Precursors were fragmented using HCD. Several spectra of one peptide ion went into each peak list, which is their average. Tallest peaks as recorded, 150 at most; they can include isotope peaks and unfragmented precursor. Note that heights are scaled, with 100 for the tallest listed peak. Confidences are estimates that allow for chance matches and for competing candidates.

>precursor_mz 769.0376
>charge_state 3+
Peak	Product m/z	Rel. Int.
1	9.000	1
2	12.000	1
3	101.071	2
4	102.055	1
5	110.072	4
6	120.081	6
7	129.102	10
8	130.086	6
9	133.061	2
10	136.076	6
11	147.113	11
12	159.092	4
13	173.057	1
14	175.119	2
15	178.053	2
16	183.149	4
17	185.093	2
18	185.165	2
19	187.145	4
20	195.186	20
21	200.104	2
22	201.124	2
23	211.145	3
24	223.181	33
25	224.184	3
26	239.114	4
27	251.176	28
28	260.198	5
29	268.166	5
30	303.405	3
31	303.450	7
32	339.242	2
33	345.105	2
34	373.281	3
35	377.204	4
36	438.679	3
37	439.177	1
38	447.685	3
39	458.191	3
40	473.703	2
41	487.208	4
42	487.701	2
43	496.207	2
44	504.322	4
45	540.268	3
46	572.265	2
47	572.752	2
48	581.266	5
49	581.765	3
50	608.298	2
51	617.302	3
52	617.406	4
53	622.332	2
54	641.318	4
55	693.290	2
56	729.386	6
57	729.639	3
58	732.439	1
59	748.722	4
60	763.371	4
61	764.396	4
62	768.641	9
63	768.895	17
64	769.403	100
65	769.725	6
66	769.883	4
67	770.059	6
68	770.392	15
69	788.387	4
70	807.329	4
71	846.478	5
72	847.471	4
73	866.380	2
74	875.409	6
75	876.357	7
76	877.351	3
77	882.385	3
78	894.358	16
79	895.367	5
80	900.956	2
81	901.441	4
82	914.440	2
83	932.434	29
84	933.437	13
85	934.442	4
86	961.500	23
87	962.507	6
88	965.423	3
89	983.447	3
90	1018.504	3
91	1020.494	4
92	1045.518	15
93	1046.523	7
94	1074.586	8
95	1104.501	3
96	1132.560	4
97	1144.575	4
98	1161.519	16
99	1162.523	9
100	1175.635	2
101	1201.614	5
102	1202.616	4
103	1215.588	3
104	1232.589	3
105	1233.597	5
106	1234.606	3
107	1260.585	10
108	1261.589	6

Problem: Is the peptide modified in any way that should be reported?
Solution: No, there is none to report.

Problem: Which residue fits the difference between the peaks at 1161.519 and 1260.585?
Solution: The two peaks differ by 99.066; this matches valine (V), residue mass 99.068.

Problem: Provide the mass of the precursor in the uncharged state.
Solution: 2304.091 Da; that is (m/z − 1.00728) times 3.

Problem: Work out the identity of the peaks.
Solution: y1 = 147.113, y3 = 377.204, y4 = 540.268, y5 = 641.318, y6 = 788.387, y7 = 875.409, y8 = 932.434, y9 = 1045.518, y10 = 1144.575, y11 = 1201.614, b5 = 693.290, b6 = 807.329, b7 = 894.358, b7(2+) = 447.685, b8(2+) = 496.207, b9 = 1104.501, b10 = 1161.519, b10(2+) = 581.266, b11 = 1260.585, y1-18 = 129.102, y1-17 = 130.086, y8-18 = 914.440, b7-18 = 876.357, b7-18(2+) = 438.679, b8-18(2+) = 487.208, b8-17(2+) = 487.701, b10-18(2+) = 572.265, b10-17(2+) = 572.752, a11 = 1232.589, parent-17(3+) = 763.371, int PL-28 = 183.149, int SP = 185.093, int PL = 211.145, int PLG = 268.166, immonium E = 102.055, immonium F = 120.081, immonium Y = 136.076, b7-18(2+)+i = 439.177, b10(2+)+i = 581.765, b7-18+i = 877.351, b7+i = 895.367, y8+i = 933.437, y8+2i = 934.442, y9+i = 1046.523, b10+i = 1162.523, y11+i = 1202.616, b11+i = 1261.589

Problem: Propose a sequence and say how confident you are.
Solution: RYEEDNSPLGVIGSFTYTEK [confident]

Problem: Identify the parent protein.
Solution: Outer membrane protein X (ompX, P0A917), residues 52 to 71.